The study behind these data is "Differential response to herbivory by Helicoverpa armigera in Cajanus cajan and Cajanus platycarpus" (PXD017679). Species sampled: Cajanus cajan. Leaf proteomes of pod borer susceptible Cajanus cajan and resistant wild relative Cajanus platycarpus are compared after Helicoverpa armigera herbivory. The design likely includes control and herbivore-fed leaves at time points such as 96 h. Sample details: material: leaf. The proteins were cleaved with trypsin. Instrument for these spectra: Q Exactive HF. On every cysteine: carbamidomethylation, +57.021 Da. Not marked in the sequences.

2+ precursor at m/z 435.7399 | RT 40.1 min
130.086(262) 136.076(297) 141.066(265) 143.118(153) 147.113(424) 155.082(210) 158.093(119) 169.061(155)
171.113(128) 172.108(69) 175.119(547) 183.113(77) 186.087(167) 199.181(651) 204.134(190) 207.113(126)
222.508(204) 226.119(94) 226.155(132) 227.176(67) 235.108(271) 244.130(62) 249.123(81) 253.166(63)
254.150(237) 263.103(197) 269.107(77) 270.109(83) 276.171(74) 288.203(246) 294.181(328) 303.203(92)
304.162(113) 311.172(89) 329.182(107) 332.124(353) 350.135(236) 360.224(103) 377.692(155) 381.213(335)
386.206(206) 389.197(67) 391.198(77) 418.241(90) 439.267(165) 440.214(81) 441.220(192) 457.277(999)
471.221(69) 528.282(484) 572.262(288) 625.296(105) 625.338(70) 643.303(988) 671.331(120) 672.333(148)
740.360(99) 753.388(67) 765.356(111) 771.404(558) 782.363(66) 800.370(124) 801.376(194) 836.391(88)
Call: VKDFSFK
Conf.: 99%
Alternative assignments: none in contention
Elemental formula: C42H63N9O11; Calculated monoisotopic mass: 869.4647 Da; Mass error: +0.6 ppm; Share of listed intensity explained: 36%; Bond coverage: 6 of 6; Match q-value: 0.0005; Order not shown by the fragments: none
Interpreted peaks:
130.086(262)[y1-NH3] 136.076(297)[?] 141.066(265)[?] 143.118(153)[?] 147.113(424)[y1] 155.082(210)[?] 158.093(119)[?] 169.061(155)[?]
171.113(128)[?] 172.108(69)[?] 175.119(547)[?] 183.113(77)[?] 186.087(167)[?] 199.181(651)[?] 204.134(190)[?] 207.113(126)[?]
222.508(204)[?] 226.119(94)[?] 226.155(132)[?] 227.176(67)[?] 235.108(271)[?] 244.130(62)[?] 249.123(81)[?] 253.166(63)[?]
254.150(237)[?] 263.103(197)[?] 269.107(77)[?] 270.109(83)[?] 276.171(74)[y2-H2O] 288.203(246)[?] 294.181(328)[y2] 303.203(92)[?]
304.162(113)[?] 311.172(89)[?] 329.182(107)[?] 332.124(353)[internal DFS-H2O] 350.135(236)[internal DFS] 360.224(103)[?] 377.692(155)[y6-NH3^2] 381.213(335)[y3]
386.206(206)[y6^2] 389.197(67)[?] 391.198(77)[internal KDF] 418.241(90)[?] 439.267(165)[?] 440.214(81)[?] 441.220(192)[?] 457.277(999)[?]
471.221(69)[?] 528.282(484)[y4] 572.262(288)[?] 625.296(105)[y5-H2O] 625.338(70)[?] 643.303(988)[y5] 671.331(120)[?] 672.333(148)[?]
740.360(99)[?] 753.388(67)[y6-H2O] 765.356(111)[?] 771.404(558)[y6] 782.363(66)[?] 800.370(124)[?] 801.376(194)[?] 836.391(88)[?]